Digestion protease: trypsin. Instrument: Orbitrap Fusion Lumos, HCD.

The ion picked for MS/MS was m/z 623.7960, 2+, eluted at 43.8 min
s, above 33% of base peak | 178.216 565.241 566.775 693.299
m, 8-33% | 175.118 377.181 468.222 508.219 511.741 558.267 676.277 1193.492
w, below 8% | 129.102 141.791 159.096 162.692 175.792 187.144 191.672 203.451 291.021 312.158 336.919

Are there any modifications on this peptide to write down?
Yep: cyclisation to pyroglutamate on the N-terminus and a diglycine remnant of ubiquitin on K4.

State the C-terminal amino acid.
Arginine (R).

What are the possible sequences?
[Gln->pyro-Glu]-QISK[GG]QGMSDR
Probability correct: 0.99

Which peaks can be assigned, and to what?
175.118 [y1], 312.158 [b3], 377.181 [y3], 468.222 [y7²⁺], 508.219 [y4], 511.741 [y8²⁺], 565.241 [y5], 676.277 [y6-NH3], 693.299 [y6]

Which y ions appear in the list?
y1, y3, y4, y5, y6, y7 and y8.

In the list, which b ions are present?
b3.

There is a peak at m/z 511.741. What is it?
m/z 511.741 is y8²⁺: the last 8 residues (SKQGMSDR), charge 2+.